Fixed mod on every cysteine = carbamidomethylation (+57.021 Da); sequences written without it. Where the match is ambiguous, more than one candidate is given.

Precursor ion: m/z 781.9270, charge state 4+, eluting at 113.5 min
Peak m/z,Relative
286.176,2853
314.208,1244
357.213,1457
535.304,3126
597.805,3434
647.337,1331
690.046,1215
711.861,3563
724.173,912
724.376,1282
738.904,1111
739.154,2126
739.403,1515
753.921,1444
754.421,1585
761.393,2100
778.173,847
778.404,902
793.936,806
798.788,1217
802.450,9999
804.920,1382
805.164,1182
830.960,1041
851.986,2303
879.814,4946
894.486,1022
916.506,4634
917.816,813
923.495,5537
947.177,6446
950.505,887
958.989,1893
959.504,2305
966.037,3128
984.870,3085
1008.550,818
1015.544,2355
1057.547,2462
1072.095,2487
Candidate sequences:
1. TALAMGADRGIHVEVPPAEAERLGPLQVAR, probability 90%
PTMs: none | Elemental formula: C135H226N42O41S | Matched intensity: 78% | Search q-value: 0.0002 | Protein: Electron transfer flavoprotein subunit beta (ETFB, P38117) | Organism: Homo sapiens | Residues the ladder does not order: G6-D8, R9-I11, P17-R30
Assigned peaks: {"y14^2": 753.921, "y15^2 +P": 802.450, "y15^3": 535.304, "y16^2 +V": 851.986, "y17^2 +E": 916.506, "y18^2 +V": 966.037, "y19^3 +H": 690.046, "y22^3 +RGI": 798.788, "y25^3 +GAD": 879.814, "y26^3 +M": 923.495, "y27^3 +A": 947.177, "y28^3 +L": 984.870, "y28^4": 738.904, "y29^3 +A": 1008.550, "b3 +TAL": 286.176, "b4 +A": 357.213, "b11": 1057.547, "b12^2 +H": 597.805, "b13^2 +V": 647.337, "b14^2 +E": 711.861, "b15^2 +V": 761.393, "y15-NH3^2": 793.936, "y28^4 13C": 739.154, "y28^4 13C2": 739.403, "y14^2 13C": 754.421}

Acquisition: The study covers Homo sapiens and Mus musculus. The digestion used trypsin. Run on Q Exactive.